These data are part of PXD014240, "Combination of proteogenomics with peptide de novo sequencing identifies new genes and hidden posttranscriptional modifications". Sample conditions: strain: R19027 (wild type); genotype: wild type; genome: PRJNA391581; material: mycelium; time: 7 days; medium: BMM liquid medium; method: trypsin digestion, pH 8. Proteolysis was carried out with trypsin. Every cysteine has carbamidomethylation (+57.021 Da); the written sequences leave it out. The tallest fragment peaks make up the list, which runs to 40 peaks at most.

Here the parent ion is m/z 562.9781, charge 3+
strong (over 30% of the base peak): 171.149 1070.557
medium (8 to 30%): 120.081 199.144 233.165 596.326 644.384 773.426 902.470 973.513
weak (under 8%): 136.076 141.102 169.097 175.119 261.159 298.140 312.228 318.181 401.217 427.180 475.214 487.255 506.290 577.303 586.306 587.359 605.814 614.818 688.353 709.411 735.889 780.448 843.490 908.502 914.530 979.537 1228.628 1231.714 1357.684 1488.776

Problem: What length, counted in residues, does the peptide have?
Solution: The peptide is 17 residues long.

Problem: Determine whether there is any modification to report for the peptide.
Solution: No modifications to list.

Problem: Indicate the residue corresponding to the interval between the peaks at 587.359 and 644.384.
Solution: A gap of 57.025 fits glycine (G), residue mass 57.021.

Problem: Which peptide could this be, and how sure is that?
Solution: VVLFGTPAEEGGGGKIR
Chance of being right: 0.99

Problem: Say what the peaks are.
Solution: 1070.557 -> y11; 171.149 -> a2; 199.144 -> b2; 644.384 -> y7; 902.470 -> y9; 773.426 -> y8; 233.165 -> int(LF-CO); 973.513 -> y10; 120.081 -> imm F; 261.159 -> int(LF); 614.818 -> y13 2+; 1228.628 -> y13; 1488.776 -> y15; 175.119 -> y1; 688.353 -> y14 2+; 169.097 -> int(PA); 1357.684 -> y14-H2O; 312.228 -> b3; 141.102 -> int(PA-CO); 298.140 -> int(PAE); 605.814 -> y13-H2O 2+; 587.359 -> y6; 586.306 -> y12 2+; 577.303 -> y12-H2O 2+; 427.180 -> int(PAEE); 487.255 -> y10 2+; 318.181 -> int(LFG); 735.889 -> y15-H2O 2+
Probable co-eluting peptide: STTTM[Oxidation]GLAQALGAHVGR, 3+, precursor 562.96. Ions: 596.326 -> y6; 709.411 -> y7; 780.448 -> y8; 908.502 -> y9; 979.537 -> y10